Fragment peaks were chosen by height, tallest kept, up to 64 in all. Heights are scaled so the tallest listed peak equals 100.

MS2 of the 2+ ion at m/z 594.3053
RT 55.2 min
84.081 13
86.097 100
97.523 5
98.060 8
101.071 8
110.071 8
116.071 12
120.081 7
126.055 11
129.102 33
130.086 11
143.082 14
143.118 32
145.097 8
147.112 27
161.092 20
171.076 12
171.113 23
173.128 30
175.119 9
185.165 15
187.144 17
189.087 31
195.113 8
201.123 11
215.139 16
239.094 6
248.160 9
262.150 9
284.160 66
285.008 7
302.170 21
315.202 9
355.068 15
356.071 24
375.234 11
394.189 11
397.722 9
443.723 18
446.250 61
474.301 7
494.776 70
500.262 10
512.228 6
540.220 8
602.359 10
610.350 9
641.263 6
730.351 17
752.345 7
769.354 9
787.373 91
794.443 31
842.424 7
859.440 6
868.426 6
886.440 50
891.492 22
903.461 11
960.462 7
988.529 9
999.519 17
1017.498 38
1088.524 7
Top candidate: VAGGN(deam)GEQVLSR (probable)
Calculated mass: 1186.5942 Da
Cleavages seen: 9 of 11
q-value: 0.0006
Precursor neutral mass: 1186.596 Da
Residues whose order the peaks leave open: N5-E7
Matched peaks:
84.081 13 = ?
86.097 100 = imm. L/I
97.523 5 = ?
98.060 8 = ?
101.071 8 = imm. Q
110.071 8 = ?
116.071 12 = ?
120.081 7 = ?
126.055 11 = ?
129.102 33 = ?
130.086 11 = ?
143.082 14 = ?
143.118 32 = a2
145.097 8 = ?
147.112 27 = ?
161.092 20 = ?
171.076 12 = ?
171.113 23 = b2
173.128 30 = ?
175.119 9 = y1
185.165 15 = ?
187.144 17 = ?
189.087 31 = ?
195.113 8 = ?
201.123 11 = ?
215.139 16 = ?
239.094 6 = ?
248.160 9 = ?
262.150 9 = y2
284.160 66 = ?
285.008 7 = ?
302.170 21 = ?
315.202 9 = ?
355.068 15 = ?
356.071 24 = ?
375.234 11 = y3
394.189 11 = ?
397.722 9 = ?
443.723 18 = y8-NH3^2
446.250 61 = ?
474.301 7 = y4
494.776 70 = ?
500.262 10 = ?
512.228 6 = ?
540.220 8 = ?
602.359 10 = y5
610.350 9 = ?
641.263 6 = ?
730.351 17 = ?
752.345 7 = ?
769.354 9 = ?
787.373 91 = ?
794.443 31 = ?
842.424 7 = ?
859.440 6 = ?
868.426 6 = ?
886.440 50 = y8-NH3
891.492 22 = ?
903.461 11 = y8
960.462 7 = y9
988.529 9 = ?
999.519 17 = ?
1017.498 38 = y10
1088.524 7 = y11

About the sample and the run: Sample source (organism): Arabidopsis thaliana. The sample: material: seedlings; time: 8 days growth, 6 h biotin labelling; medium: liquid medium; extract: streptavidin-purified biotinylated proteins, on-bead trypsin digest. Enzyme: trypsin. Analysis was carried out on Q Exactive Plus.